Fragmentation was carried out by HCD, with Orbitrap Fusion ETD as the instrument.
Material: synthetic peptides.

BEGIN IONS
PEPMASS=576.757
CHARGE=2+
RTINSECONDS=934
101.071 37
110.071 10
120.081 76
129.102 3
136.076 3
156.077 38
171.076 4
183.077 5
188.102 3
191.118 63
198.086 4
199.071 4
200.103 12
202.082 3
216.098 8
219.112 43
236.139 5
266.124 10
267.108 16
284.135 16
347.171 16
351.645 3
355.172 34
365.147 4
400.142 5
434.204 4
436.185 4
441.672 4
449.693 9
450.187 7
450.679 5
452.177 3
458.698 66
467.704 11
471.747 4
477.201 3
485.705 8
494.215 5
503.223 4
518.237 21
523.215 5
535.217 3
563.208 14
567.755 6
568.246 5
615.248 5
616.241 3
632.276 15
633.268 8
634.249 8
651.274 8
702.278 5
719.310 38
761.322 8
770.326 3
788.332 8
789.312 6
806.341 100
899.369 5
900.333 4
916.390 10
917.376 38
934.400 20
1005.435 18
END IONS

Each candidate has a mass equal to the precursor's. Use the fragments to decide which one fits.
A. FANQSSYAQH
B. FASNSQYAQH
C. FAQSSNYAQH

C: FAQSSNYAQH.

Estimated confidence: almost certain, 99%
Annotated peaks: [(156.077, "y1"), (284.135, "y2"), (355.172, "y3"), (518.237, "y4"), (632.276, "y5"), (719.310, "y6"), (806.341, "y7"), (934.400, "y8"), (467.704, "y8++"), (1005.435, "y9"), (503.223, "y9++"), (219.112, "b2"), (347.171, "b3"), (434.204, "b4"), (266.124, "y2-H2O"), (267.108, "y2-NH3"), (615.248, "y5-NH3"), (702.278, "y6-NH3"), (351.645, "y6-NH3++"), (788.332, "y7-H2O"), (789.312, "y7-NH3"), (916.390, "y8-H2O"), (917.376, "y8-NH3"), (458.698, "y8-H2O++"), (494.215, "y9-H2O++"), (191.118, "a2"), (567.755, "parent-H2O++"), (568.246, "parent-NH3++"), (188.102, "int QS-CO"), (198.086, "int QS-H2O"), (200.103, "int AQ"), (202.082, "int SN"), (216.098, "int QS"), (365.147, "int SNY"), (436.185, "int SNYA"), (452.177, "int SSNY"), (477.201, "int NYAQ"), (101.071, "immonium Q"), (110.071, "immonium H"), (120.081, "immonium F"), (136.076, "immonium Y"), (633.268, "y5 13C")]